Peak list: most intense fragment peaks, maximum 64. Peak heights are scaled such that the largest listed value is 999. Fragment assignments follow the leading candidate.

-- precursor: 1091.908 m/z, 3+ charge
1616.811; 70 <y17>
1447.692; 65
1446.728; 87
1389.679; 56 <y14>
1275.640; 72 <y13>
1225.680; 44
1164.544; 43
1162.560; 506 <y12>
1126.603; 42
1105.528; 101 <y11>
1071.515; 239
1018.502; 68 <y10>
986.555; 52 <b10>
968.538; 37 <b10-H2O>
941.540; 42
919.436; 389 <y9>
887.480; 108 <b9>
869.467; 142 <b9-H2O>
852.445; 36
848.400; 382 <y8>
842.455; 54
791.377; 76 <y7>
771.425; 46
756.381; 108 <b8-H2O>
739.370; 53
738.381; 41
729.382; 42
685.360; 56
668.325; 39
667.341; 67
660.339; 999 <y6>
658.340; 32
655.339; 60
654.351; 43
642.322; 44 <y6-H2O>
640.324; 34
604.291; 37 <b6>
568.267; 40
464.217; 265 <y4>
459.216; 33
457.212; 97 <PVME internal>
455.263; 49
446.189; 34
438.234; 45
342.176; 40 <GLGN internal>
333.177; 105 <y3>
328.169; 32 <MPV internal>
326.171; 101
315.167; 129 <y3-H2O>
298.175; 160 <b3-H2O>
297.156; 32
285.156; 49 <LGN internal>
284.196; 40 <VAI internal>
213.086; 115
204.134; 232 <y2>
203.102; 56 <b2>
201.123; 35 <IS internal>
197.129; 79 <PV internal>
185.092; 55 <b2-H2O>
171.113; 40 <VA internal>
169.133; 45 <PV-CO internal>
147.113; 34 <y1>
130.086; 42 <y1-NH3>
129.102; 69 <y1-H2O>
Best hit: TTISNSVAIVTDGTAILGLGNIGSVAGMPVMEGK
Reliability: near certain
Chemical formula: C140H241N37O48S2 | Theoretical neutral mass: 3272.6996 Da | Share of listed intensity explained: 75% | Cleavages seen: 18 of 33 | Protein match: NAD-dependent malic enzyme 1 (mleA, P54572) | Residues: 134-167 | Organism: Bacillus subtilis | Measured neutral mass: 3272.702 Da | Peptide ends: one end was not made by the enzyme

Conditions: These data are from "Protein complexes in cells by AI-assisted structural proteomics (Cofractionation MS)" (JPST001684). Species: Bacillus subtilis subsp. subtilis str. 168. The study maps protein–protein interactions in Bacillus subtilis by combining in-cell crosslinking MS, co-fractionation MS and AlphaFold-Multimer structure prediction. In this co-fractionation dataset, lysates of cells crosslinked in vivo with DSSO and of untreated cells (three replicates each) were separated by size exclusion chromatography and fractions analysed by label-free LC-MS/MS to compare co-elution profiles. Recorded for this sample: strain: 168. Protease for the digest: trypsin. Note that the instrument was Q Exactive.